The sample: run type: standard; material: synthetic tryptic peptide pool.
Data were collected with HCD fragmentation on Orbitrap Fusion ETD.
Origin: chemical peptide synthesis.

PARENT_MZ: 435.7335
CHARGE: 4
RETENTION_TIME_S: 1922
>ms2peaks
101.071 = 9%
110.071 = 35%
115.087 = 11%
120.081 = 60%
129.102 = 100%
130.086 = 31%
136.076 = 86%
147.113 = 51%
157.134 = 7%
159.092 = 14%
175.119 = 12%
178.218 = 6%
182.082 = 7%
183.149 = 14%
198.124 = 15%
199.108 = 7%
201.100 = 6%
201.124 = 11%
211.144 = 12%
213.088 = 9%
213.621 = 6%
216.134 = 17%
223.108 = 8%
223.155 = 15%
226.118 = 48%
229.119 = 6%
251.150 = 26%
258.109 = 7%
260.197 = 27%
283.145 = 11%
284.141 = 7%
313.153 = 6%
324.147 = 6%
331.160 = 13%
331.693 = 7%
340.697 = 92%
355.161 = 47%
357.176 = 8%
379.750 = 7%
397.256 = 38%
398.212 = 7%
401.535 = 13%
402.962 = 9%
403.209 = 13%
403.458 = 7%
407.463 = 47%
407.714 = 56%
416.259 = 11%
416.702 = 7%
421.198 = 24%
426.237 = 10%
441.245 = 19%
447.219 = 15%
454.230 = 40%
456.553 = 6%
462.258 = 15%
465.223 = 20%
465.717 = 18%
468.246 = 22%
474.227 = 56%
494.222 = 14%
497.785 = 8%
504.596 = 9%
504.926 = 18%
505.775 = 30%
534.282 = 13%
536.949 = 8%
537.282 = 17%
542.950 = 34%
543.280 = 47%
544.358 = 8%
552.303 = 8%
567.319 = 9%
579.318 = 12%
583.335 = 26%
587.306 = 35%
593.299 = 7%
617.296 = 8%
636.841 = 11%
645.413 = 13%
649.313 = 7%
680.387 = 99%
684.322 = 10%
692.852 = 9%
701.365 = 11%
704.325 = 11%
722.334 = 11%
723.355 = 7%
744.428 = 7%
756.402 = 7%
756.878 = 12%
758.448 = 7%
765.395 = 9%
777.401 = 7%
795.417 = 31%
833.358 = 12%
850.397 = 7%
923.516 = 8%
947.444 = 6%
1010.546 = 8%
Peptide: LPQEVYSKDPWHIK
Probability correct: 0.99
Modified residues: none; Elemental formula: C82H122N20O22; Theoretical neutral mass: 1738.9043 Da; Bond coverage: 13 of 13; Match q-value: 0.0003; Neutral mass: 1738.905 Da; Residues whose order the peaks leave open: none
What each peak is:
- 129.102: y1-18
- 680.387: y5
- 340.697: y5^2
- 136.076: Y immonium
- 407.714: y13^4 13C
- 147.113: y1
- 226.118: PQ internal
- 543.280: y13^3 13C
- 355.161: PQE internal
- 407.463: y13^4
- 454.230: PQEV internal
- 397.256: y3
- 587.306: y9^2
- 110.071: H immonium
- 542.950: y13^3
- 130.086: y1-17
- 795.417: y6
- 505.775: y8^2
- 260.197: y2
- 583.335: y4
- 251.150: HI internal
- 421.198: PWH internal
- 468.246: b4
- 216.134: SK internal
- 462.258: y7^2
- 198.124: PQ-28 internal
- 223.155: HI-28 internal
- 494.222: YSKD internal
- 183.149: a2
- 159.092: W immonium
- 331.160: SKD internal
- 534.282: PWHI internal
- 756.878: y12-17^2
- 211.144: b2
- 704.325: PQEVYS internal
- 701.365: y11^2
- 201.124: EV-28 internal
- 636.841: y10^2
- 567.319: b5
- 213.088: DP internal
- 765.395: y12^2
- 101.071: Q immonium
- 692.852: y11-17^2
- 923.516: y7
- 1010.546: y8
- 617.296: PQEVY internal
- 357.176: QEV internal
- 398.212: y6^2
- 284.141: PW internal
- 777.401: y6-18
- 258.109: QE internal
- 324.147: WH internal
- 313.153: SKD-18 internal
- 229.119: EV internal